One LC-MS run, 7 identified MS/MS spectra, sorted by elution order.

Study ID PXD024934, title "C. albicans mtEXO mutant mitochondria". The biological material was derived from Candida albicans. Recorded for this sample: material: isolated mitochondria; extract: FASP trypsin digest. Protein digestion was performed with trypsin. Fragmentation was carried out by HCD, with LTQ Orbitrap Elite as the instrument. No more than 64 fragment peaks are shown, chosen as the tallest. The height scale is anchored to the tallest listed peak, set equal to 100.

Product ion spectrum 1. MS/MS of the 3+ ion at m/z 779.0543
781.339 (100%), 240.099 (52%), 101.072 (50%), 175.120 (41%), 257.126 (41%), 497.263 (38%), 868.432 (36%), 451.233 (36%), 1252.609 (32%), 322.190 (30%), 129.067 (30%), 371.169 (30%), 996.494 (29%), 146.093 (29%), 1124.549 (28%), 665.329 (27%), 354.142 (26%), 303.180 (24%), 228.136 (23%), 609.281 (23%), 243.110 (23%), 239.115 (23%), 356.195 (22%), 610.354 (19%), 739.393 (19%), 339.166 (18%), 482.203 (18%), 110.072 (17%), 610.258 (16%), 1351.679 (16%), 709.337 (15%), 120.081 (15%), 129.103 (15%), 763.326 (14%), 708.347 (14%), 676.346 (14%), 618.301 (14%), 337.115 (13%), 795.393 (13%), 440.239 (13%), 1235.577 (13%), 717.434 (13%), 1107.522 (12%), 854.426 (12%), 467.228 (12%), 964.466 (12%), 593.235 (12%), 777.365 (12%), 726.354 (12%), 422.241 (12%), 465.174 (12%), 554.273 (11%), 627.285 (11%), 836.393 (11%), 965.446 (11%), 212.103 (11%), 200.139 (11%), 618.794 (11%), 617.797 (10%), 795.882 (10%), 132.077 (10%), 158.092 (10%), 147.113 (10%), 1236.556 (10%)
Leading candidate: QQNQQVQQVQQQEELGHQR at M+2
Confidence: very high
Assigned peaks: 101.072 [a1] | 110.072 [imm H] | 158.092 [y1-NH3] | 175.120 [y1] | 200.139 [internal-QV-CO] | 228.136 [internal-QV] | 239.115 [b2-H2O] | 240.099 [b2-NH3] | 243.110 [internal-QN] | 257.126 [b2] | 303.180 [y2] | 354.142 [b3-NH3] | 356.195 [internal-QQV] | 371.169 [b3] | 440.239 [y3] | 482.203 [b4-NH3] | 497.263 [y4] | 554.273 [y9-NH3²⁺] | 609.281 [b5-H2O] | 610.258 [b5-NH3] | 610.354 [y5] | 617.797 [y10-H2O²⁺] | 618.301 [y10-NH3²⁺] | 627.285 [b5] | 676.346 [y11²⁺] | 708.347 [b6-H2O] | 709.337 [b6-NH3] | 726.354 [b6] | 739.393 [y6] | 795.393 [y13-H2O²⁺] | 795.882 [y13-NH3²⁺] | 854.426 [b7] | 868.432 [y7] | 964.466 [b8-H2O] | 965.446 [b8-NH3] | 996.494 [y8] | 1107.522 [y9-NH3] | 1124.549 [y9] | 1235.577 [y10-NH3] | 1252.609 [y10] | 1351.679 [y11]

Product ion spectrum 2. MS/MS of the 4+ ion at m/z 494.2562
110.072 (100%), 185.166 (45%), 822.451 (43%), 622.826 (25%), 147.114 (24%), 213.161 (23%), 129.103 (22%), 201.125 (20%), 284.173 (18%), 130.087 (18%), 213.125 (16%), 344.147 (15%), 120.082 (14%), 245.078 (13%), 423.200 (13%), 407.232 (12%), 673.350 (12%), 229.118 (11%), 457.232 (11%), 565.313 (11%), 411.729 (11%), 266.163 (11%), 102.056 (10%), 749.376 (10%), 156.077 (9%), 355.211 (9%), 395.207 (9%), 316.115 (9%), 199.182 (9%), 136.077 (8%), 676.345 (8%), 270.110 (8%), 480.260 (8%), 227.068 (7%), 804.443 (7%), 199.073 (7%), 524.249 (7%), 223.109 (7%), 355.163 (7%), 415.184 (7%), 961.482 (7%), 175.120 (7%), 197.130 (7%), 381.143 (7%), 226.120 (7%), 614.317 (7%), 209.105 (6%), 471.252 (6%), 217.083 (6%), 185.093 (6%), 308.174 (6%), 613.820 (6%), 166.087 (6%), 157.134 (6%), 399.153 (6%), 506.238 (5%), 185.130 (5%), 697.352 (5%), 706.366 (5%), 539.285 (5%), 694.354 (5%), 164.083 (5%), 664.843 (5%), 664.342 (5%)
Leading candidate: IVEDATTN[Deamidated]GLHPQEIAHK
Confidence: high
Assigned peaks: 102.056 [imm E] | 110.072 [imm H] | 129.103 [y1-H2O] | 130.087 [y1-NH3] | 147.114 [y1] | 157.134 [internal-IA-CO] | 185.130 [internal-IA] | 185.166 [a2] | 199.073 [internal-TN[Deamidated]-H2O] | 201.125 [internal-VE-CO] | 209.105 [internal-AH] | 213.161 [b2] | 217.083 [internal-TN[Deamidated]] | 226.120 [internal-PQ] | 227.068 [internal-ED-H2O] | 229.118 [internal-VE] | 245.078 [internal-ED] | 266.163 [y2-H2O] | 284.173 [y2] | 308.174 [internal-GLH] | 316.115 [internal-EDA] | 344.147 [internal-VED] | 355.163 [internal-PQE] | 355.211 [y3] | 411.729 [y7²⁺] | 415.184 [internal-VEDA] | 423.200 [internal-N[Deamidated]GLH] | 457.232 [b4] | 471.252 [y8-H2O²⁺] | 480.260 [y8²⁺] | 539.285 [internal-PQEIA] | 565.313 [y10²⁺] | 613.820 [y11-H2O²⁺] | 614.317 [y11-NH3²⁺] | 622.826 [y11²⁺] | 664.342 [y12-H2O²⁺] | 664.843 [y12-NH3²⁺] | 673.350 [y12²⁺] | 676.345 [internal-PQEIAH] | 804.443 [y7-H2O] | 822.451 [y7]

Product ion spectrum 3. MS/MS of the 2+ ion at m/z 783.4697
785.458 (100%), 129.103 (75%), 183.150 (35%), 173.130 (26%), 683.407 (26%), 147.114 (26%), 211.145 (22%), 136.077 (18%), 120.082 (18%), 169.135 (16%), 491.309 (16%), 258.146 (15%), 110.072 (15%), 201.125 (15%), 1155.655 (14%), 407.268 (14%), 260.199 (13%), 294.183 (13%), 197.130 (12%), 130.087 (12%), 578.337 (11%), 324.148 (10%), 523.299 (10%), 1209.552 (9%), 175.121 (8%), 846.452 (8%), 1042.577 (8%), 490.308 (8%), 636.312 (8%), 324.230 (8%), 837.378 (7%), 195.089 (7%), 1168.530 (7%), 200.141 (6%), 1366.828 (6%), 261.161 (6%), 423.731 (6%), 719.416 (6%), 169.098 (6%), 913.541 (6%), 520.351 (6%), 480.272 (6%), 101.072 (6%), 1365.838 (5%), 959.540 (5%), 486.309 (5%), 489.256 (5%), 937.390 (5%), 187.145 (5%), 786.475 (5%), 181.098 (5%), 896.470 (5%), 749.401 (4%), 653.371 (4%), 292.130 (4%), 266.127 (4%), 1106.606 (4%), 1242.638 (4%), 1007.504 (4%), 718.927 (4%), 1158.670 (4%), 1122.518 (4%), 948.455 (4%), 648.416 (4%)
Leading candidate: KAPILEQHQIFLK at M+1
Confidence: very high
Assigned peaks: 101.072 [imm Q] | 110.072 [imm H] | 120.082 [imm F] | 129.103 [y1-H2O] | 130.087 [y1-NH3] | 147.114 [y1] | 200.141 [b2] | 260.199 [y2] | 324.230 [internal-PIL] | 407.268 [y3] | 520.351 [y4] | 523.299 [b9²⁺] | 578.337 [y9²⁺] | 648.416 [y5] | 653.371 [b11²⁺] | 683.407 [y11²⁺] | 718.927 [y12²⁺] | 785.458 [y6] | 913.541 [y7] | 1042.577 [y8] | 1155.655 [y9] | 1158.670 [b10]

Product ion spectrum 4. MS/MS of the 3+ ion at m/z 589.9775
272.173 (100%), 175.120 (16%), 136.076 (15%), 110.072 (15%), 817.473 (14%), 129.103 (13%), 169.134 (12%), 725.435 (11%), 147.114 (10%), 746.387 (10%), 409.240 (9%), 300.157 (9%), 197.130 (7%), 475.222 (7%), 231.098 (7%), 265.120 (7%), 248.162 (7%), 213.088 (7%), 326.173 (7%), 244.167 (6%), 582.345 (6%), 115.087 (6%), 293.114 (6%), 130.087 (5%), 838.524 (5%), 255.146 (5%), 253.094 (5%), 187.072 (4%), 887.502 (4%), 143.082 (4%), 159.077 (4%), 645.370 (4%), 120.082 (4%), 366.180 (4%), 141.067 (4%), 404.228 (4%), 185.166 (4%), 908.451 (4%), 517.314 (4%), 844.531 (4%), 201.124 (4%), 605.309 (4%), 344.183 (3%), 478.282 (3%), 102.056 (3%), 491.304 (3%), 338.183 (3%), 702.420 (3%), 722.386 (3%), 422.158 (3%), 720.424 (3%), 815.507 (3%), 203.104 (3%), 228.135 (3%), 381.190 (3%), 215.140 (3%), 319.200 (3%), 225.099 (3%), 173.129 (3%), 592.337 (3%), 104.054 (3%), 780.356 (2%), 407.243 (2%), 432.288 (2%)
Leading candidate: ADLVEHDKLPVYDPR at M+1
Confidence: very high
Assigned peaks: 102.056 [imm E] | 110.072 [imm H] | 136.076 [imm Y] | 159.077 [a2] | 169.134 [internal-PV-CO] | 175.120 [y1] | 187.072 [b2] | 197.130 [internal-PV] | 213.088 [internal-DP] | 225.099 [internal-HD-CO] | 253.094 [internal-HD] | 255.146 [y2-NH3] | 272.173 [y2] | 300.157 [b3] | 366.180 [internal-VEH] | 381.190 [internal-HDK] | 475.222 [internal-PVYD] | 746.387 [y6] | 780.356 [b7] | 908.451 [b8]

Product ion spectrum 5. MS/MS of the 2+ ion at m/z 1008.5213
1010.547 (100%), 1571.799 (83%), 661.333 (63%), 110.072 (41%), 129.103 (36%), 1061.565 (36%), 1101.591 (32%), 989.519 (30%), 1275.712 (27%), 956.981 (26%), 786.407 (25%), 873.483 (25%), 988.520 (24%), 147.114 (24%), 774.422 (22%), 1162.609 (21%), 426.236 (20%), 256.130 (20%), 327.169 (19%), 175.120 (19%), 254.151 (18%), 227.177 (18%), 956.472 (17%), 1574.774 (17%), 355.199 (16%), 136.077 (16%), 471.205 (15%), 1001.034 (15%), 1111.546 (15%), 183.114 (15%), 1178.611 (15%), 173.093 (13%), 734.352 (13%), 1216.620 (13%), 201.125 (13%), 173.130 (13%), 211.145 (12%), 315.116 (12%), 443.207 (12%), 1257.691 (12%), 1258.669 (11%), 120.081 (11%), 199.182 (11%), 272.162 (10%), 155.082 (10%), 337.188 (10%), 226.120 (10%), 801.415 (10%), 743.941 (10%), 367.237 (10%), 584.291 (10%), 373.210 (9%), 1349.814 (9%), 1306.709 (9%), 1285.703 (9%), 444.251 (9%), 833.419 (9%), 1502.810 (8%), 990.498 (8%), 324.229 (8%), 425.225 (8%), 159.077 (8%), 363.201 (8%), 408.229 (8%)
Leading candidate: VTATAPGC[Carbamidomethyl]GVIDVLPNSTSR at M+1
Confidence: very high
Assigned peaks: 173.130 [a2] | 175.120 [y1] | 183.114 [b2-H2O] | 201.125 [b2] | 226.120 [internal-APG] | 254.151 [b3-H2O] | 272.162 [b3] | 315.116 [internal-PGC[Carbamidomethyl]] | 327.169 [internal-TAPG] | 355.199 [b4-H2O] | 363.201 [y3] | 373.210 [b4] | 426.236 [b5-H2O] | 444.251 [b5] | 471.205 [internal-PGC[Carbamidomethyl]GV] | 584.291 [internal-PGC[Carbamidomethyl]GVI] | 661.333 [y6] | 774.422 [y7] | 786.407 [y15²⁺] | 873.483 [y8] | 988.520 [y9] | 989.519 [y9 iso1] | 1101.591 [y10] | 1257.691 [y12] | 1571.799 [y15]

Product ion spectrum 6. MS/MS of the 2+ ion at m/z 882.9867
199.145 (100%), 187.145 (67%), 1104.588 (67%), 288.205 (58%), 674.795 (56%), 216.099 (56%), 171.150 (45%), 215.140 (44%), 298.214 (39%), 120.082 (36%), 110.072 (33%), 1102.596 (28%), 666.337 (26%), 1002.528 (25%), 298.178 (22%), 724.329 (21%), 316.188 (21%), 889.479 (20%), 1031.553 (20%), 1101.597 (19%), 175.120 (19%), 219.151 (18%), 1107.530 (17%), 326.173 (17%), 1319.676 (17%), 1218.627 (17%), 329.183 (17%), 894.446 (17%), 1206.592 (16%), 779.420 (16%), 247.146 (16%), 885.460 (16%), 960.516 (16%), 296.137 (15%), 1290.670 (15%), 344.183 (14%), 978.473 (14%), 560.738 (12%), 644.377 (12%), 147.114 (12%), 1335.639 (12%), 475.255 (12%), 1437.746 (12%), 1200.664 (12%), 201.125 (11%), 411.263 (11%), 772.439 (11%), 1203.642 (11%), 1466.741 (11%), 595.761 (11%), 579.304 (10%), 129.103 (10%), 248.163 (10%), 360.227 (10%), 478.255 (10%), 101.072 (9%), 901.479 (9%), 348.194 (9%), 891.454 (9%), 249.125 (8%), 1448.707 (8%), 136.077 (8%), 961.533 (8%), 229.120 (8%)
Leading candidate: VVVFTNPIDISTTETK at M+1
Confidence: high
Assigned peaks: 120.082 [imm F] | 129.103 [y1-H2O] | 147.114 [y1] | 171.150 [a2] | 199.145 [b2] | 248.163 [y2] | 298.214 [b3] | 326.173 [internal-PID] | 348.194 [internal-VFT] | 478.255 [y4] | 579.304 [y5] | 666.337 [y6] | 779.420 [y7] | 894.446 [y8] | 1104.588 [y10] | 1218.627 [y11] | 1319.676 [y12] | 1466.741 [y13]

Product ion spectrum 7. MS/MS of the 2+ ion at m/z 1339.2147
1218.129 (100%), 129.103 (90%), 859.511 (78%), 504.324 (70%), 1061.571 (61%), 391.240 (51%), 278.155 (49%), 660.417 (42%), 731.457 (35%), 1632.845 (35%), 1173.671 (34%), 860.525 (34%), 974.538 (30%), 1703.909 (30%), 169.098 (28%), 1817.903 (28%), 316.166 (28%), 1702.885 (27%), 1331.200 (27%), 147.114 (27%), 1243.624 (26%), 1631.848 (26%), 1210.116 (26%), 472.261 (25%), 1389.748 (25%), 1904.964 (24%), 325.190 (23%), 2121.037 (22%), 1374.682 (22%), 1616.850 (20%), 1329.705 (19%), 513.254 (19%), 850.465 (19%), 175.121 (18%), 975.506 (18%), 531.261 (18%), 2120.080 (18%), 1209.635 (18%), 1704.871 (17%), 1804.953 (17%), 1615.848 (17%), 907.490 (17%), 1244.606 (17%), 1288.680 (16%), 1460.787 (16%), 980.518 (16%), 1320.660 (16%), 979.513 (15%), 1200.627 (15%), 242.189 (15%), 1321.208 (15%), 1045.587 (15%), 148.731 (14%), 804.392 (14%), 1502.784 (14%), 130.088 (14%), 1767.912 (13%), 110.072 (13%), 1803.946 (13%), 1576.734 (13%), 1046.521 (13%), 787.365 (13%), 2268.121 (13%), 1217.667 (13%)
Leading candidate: LKPAFGGTTTAGNASQISDGAAGVLLMK at M+1
Confidence: very high
Assigned peaks: 129.103 [y1-H2O] | 130.088 [y1-NH3] | 147.114 [y1] | 169.098 [internal-PA] | 242.189 [b2] | 278.155 [y2] | 316.166 [internal-PAF] | 391.240 [y3] | 504.324 [y4] | 531.261 [internal-PAFGGT] | 660.417 [y6] | 731.457 [y7] | 859.511 [y9] | 974.538 [b10] | 1045.587 [b11] | 1061.571 [y11] | 1218.129 [y26²⁺] | 1329.705 [p-H2O²⁺] | 1389.748 [y14] | 1460.787 [y15] | 1502.784 [b16] | 1615.848 [b17] | 1616.850 [b17 iso1] | 1631.848 [y17] | 1632.845 [y17 iso1] | 1702.885 [b18] | 1803.946 [y19] | 1804.953 [y19 iso1] | 1817.903 [b19] | 1904.964 [y20] | 2120.080 [y23]